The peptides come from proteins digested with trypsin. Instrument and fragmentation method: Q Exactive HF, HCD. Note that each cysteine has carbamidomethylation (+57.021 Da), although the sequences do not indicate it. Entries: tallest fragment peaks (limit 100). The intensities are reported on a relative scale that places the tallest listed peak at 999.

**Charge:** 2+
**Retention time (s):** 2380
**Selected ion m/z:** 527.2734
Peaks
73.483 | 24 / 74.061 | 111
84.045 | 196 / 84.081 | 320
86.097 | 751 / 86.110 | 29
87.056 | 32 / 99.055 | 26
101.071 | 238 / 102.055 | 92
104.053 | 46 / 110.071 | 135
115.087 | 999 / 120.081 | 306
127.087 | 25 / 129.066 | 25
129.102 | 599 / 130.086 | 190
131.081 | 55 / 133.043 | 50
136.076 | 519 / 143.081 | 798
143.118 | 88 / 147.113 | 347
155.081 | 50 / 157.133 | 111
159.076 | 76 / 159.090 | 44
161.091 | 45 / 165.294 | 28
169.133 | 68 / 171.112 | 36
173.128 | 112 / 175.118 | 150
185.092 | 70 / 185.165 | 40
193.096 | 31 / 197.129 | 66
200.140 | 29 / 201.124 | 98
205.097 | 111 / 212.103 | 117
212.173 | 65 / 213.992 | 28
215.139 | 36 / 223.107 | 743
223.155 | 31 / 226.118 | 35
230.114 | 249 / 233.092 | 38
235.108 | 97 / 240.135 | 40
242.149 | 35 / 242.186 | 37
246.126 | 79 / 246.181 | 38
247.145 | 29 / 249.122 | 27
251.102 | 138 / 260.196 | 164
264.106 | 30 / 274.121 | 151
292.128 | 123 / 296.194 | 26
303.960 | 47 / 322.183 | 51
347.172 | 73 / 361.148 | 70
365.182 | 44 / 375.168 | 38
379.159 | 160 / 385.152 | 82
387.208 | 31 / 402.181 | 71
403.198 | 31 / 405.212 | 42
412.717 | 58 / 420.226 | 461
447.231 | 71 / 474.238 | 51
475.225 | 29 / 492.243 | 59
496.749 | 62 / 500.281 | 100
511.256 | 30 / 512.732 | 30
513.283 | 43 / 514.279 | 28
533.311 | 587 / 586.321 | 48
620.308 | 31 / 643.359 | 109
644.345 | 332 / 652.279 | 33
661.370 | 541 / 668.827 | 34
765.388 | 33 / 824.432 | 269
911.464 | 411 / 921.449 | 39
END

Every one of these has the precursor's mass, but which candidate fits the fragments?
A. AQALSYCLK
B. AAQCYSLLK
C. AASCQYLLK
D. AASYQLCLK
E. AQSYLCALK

Choice D (AASYQLCLK).

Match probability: 99%
Assignments: 147.113 [y1]; 260.196 [y2]; 420.226 [y3]; 533.311 [y4]; 661.370 [y5]; 824.432 [y6]; 412.717 [y6++]; 911.464 [y7]; 143.081 [b2]; 230.114 [b3]; 129.102 [y1-H2O]; 130.086 [y1-NH3]; 242.186 [y2-H2O]; 403.198 [y3-NH3]; 644.345 [y5-NH3]; 447.231 [y7-H2O++]; 212.103 [b3-H2O]; 375.168 [b4-H2O]; 115.087 [a2]; 131.081 [int AS-CO]; 159.076 [int AS]; 223.107 [int SY-CO]; 233.092 [int SY-H2O]; 242.149 [int QL]; 246.126 [int LC-CO]; 251.102 [int SY]; 274.121 [int LC]; 292.128 [int YQ]; 361.148 [int SYQ-H2O]; 379.159 [int SYQ]; 387.208 [int LCL]; 402.181 [int QLC]; 405.212 [int YQL]; 492.243 [int SYQL]; 84.045 [immonium Q-NH3]; 84.081 [immonium K-NH3]; 86.097 [immonium L/I]; 101.071 [immonium Q]; 133.043 [immonium C(cam)]; 136.076 [immonium Y]